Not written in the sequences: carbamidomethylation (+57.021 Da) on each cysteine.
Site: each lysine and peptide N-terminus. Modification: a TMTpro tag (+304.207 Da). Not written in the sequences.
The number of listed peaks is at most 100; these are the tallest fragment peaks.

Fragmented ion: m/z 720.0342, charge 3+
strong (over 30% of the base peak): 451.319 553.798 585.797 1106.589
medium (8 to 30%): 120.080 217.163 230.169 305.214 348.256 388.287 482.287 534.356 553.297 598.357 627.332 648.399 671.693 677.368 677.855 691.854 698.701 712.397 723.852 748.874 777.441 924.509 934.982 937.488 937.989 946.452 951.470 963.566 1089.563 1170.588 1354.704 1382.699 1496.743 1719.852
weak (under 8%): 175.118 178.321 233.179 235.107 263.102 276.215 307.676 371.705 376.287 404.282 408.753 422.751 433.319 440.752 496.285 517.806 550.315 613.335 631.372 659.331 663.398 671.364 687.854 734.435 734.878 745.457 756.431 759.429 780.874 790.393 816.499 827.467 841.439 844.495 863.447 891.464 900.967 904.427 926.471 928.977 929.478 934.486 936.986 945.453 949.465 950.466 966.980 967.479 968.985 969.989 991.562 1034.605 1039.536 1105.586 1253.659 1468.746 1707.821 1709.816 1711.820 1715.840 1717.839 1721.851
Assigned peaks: 120.08 [Imm-F], 305.21 [whole tag], 433.32 [a1], 451.32 [y1], 534.36 [y2-64], 585.80 [b8^2], 598.36 [y2], 648.40 [y3-64], 659.33 [b9^2], 698.70 [parent-64^3], 712.40 [y3], 723.85 [b10^2], 777.44 [y4-64], 780.87 [b11^2], 841.44 [y4], 844.50 [b6-64], 891.46 [b6-17], 924.51 [y5-64], 991.56 [b7-64], 1039.54 [y6-64], 1106.59 [b8-64], 1170.59 [b8], 1253.66 [b9-64], 1382.70 [b10-64], 1496.74 [b11-64]
Best hit: RM(ox)AGTAFDFENM(ox)K (probable, 90%)
Mods: oxidation on M2 and oxidation on M12; Mass error: -1.7 ppm; Explained intensity: 36%; Measured neutral mass: 2157.081 Da; Order not shown by the fragments: R1-D8

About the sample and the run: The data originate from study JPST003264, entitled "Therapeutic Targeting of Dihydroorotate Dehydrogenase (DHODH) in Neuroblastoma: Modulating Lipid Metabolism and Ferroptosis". Species sampled: Homo sapiens. Sample conditions: strain: SK-N-BE(2)C; material: cells; medium: DMEM with 10% fetal bovine serum; mixed conditions: Regorafenib vs DMSO vehicle, DHODH shRNA knockdown vs LacZ control; fraction: fraction 7. The proteins were cleaved with trypsin. Peptides were fragmented with HCD and the spectra were recorded on Orbitrap Fusion Lumos.